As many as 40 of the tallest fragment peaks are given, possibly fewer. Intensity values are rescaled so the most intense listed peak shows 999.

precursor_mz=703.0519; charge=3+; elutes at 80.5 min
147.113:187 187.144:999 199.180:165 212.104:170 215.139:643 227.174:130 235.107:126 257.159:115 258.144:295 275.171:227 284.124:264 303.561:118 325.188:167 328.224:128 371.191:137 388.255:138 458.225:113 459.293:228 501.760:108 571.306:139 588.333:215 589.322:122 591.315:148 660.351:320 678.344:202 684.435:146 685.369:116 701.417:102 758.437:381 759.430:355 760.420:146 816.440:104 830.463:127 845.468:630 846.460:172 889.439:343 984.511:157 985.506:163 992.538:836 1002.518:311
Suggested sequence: TIVNYSPNLIFSGIEAIQK
Match confidence: 99%
Alternatives: none close
Calculated monoisotopic mass: 2106.1361 Da
Share of listed intensity explained: 76%
Backbone bonds with an ion: 14 of 18
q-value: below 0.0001
From protein: Integrin alpha-1 (ITGA1, F1MMN6)
Position in protein: 856-874
Species: Bos taurus
Precursor neutral mass: 2106.134 Da
Stretches of unproven order: T1-I2, V3-Y5, P7-N8
Ions assigned:
y1	147.113
y2	275.171
y3	388.255
y4	459.293
y5	588.333
y6	701.417
y7	758.437
y8	845.468
y9	992.538
b2	215.139
b5	591.315
b6	678.344
b8	889.439
b9	1002.518
y2-H2O	257.159
y2-NH3	258.144
y5-NH3	571.306
b9-H2O	984.511
a2	187.144
internal LI-CO	199.180
internal PN	212.104
internal LI	227.174
internal FS	235.107
internal PNL	325.188
internal GIEA	371.191
b9-H2O M+1	985.506

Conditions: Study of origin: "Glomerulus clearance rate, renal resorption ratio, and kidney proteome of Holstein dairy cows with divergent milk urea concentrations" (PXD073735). The sample comes from Bos taurus. Experimental condition: strain: German Holstein; material: kidney cortex and medulla; medium: total mixed ration, 15% crude protein. Proteolysis: trypsin. Spectrometer: Q Exactive HF.